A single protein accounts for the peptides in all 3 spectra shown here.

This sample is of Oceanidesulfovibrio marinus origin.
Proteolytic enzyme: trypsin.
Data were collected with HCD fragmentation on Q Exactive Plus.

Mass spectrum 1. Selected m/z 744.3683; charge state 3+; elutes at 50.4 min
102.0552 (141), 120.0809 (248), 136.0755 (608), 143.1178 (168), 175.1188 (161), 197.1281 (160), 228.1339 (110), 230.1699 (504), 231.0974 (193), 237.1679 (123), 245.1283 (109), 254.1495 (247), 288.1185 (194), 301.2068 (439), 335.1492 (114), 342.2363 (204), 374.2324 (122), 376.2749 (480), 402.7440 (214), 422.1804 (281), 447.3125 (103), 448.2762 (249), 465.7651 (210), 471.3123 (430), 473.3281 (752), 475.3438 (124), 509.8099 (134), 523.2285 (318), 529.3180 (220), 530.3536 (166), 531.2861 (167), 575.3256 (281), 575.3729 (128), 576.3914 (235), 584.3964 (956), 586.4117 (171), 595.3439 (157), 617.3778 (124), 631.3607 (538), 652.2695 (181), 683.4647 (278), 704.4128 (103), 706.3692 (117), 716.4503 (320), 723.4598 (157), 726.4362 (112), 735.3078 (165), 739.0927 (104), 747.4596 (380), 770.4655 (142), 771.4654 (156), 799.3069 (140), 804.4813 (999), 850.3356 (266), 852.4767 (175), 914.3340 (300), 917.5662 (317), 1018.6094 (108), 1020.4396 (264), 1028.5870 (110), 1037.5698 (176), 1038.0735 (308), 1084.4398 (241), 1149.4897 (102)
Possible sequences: {"(+229.16)-AGLIYGLTEGLDM(+15.99)ETSC(+57.02)R": 0.99}
Assigned peaks: 102.0552 imm(E), 136.0755 imm(Y), 175.1188 y1, 230.1699 tag ion, 288.1185 int. TEG, 301.2068 b1, 335.1492 y2, 422.1804 y3, 471.3123 b3, 523.2285 y4, 584.3964 b4, 652.2695 y5, 735.3078 y6-CH4SO, 747.4596 b5, 799.3069 y6, 804.4813 b6, 850.3356 y7-CH4SO, 914.3340 y7, 917.5662 b7, 1018.6094 b8, 1020.4396 y9-CH4SO, 1084.4398 y9, 1149.4897 y10-CH4SO

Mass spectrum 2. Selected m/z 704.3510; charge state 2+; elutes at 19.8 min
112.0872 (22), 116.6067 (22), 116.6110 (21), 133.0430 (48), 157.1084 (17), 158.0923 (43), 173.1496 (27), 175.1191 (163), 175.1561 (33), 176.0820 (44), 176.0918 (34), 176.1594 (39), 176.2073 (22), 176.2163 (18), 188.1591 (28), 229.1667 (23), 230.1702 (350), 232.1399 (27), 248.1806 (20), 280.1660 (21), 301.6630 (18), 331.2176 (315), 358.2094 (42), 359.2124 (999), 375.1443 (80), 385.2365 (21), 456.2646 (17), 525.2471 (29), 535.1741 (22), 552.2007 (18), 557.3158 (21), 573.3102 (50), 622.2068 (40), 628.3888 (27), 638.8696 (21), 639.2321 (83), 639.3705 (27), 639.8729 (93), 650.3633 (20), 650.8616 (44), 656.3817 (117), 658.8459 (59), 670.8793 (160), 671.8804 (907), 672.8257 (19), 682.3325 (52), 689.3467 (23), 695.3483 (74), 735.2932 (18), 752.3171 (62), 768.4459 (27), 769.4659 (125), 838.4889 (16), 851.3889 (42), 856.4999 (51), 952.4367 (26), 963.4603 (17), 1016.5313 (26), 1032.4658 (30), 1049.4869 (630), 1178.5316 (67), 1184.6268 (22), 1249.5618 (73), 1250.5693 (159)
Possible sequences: {"(+229.16)-EPTVISC(+57.02)C(+57.02)GR": 0.99}
Assigned peaks: 112.0872 imm(R-NH3), 133.0430 imm(C(cam)), 157.1084 y1-H2O, 158.0923 y1-NH3, 175.1191 y1, 230.1702 tag ion, 232.1399 y2, 331.2176 a1, 359.2124 b1, 375.1443 y3-NH3, 456.2646 b2, 525.2471 y9²⁺, 535.1741 y4-NH3, 552.2007 y4, 557.3158 b3, 622.2068 y5-NH3, 628.3888 a4, 639.2321 y5, 656.3817 b4, 695.3483 precursor-H2O²⁺, 735.2932 y6-NH3, 752.3171 y6, 769.4659 b5, 838.4889 b6-H2O, 851.3889 y7, 856.4999 b6, 952.4367 y8, 1016.5313 b7, 1032.4658 y9-NH3, 1049.4869 y9

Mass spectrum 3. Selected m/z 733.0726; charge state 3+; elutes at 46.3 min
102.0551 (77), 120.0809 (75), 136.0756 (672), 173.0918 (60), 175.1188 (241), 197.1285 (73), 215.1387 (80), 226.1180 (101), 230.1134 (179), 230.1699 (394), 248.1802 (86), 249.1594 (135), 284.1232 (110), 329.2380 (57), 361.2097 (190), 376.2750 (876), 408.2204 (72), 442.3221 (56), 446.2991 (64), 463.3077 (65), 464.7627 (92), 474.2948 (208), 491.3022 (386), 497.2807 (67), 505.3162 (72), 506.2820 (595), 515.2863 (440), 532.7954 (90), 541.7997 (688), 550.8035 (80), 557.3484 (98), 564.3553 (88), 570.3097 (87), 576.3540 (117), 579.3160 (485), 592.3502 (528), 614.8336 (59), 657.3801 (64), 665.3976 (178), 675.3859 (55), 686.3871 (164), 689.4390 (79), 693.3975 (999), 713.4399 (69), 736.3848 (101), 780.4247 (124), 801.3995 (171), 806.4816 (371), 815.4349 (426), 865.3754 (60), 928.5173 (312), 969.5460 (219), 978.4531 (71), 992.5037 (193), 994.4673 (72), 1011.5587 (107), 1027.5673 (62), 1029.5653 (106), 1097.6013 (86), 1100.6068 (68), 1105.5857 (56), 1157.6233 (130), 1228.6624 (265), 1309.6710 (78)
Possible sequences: {"(+229.16)-VIDEELTAGAYITTDK(+229.16)": 0.99}
Assigned peaks: 102.0551 imm(E), 136.0756 imm(Y), 173.0918 int. TA, 197.1285 int. LT-H2O, 215.1387 int. LT, 230.1134 int. TAG, 230.1699 tag ion, 329.2380 b1, 376.2750 y1, 442.3221 b2, 491.3022 y2, 557.3484 b3, 592.3502 y3, 675.3859 y4-H2O, 686.3871 b4, 693.3975 y4, 806.4816 y5, 815.4349 b5, 928.5173 b6, 969.5460 y6, 1011.5587 b7-H2O, 1029.5653 b7, 1097.6013 y8, 1100.6068 b8, 1157.6233 b9, 1228.6624 b10

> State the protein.
Carbohydrate kinase family protein (DQK91_09390, A0A6P1ZHZ5).

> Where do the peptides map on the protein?
EPTVISCCGR (63-72), VIDEELTAGAYITTDK (93-108), AGLIYGLTEGLDMETSCR (257-274).

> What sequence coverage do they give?
A total of 44 of 311 residues (14%).